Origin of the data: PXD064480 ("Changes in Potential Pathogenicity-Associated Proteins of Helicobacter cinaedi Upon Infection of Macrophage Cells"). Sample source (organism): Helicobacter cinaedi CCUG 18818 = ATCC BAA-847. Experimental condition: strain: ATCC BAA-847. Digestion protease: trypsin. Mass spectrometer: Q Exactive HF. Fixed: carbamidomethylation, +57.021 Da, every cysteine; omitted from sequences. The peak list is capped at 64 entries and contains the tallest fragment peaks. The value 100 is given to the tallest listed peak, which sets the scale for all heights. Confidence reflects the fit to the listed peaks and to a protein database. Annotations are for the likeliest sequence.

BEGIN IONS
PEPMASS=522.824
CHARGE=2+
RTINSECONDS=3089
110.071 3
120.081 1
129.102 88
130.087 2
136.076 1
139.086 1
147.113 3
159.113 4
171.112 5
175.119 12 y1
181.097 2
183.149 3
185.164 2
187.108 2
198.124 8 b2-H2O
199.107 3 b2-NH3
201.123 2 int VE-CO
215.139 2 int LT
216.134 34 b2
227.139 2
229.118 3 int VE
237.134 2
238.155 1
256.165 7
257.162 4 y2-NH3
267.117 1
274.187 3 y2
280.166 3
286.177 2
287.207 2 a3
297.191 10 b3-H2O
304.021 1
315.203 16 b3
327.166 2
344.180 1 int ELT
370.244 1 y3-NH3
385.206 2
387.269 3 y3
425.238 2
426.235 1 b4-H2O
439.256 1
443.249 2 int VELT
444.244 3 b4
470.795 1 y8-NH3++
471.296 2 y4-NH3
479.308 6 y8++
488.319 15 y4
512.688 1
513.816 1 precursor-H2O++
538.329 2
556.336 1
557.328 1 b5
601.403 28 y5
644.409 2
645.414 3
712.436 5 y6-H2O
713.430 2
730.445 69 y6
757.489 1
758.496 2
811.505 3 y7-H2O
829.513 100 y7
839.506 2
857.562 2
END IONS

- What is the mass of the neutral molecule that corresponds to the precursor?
  Take the m/z, subtract 1.00728, multiply what remains by 2, and you get 1043.633 Da.

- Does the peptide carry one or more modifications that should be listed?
  No, there is none to report.

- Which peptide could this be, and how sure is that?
  SKVELTIVR
P(correct): 99%
Runners-up: n/a

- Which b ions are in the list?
  b2, b3, b4 and b5.

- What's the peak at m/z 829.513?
  m/z 829.513 corresponds to y7, i.e. the last 7 residues (VELTIVR), charge 1+.

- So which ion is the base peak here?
  The m/z 829.513 peak is y7, meaning the last 7 residues (VELTIVR), charge 1+.

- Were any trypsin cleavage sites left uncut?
  1: after K2.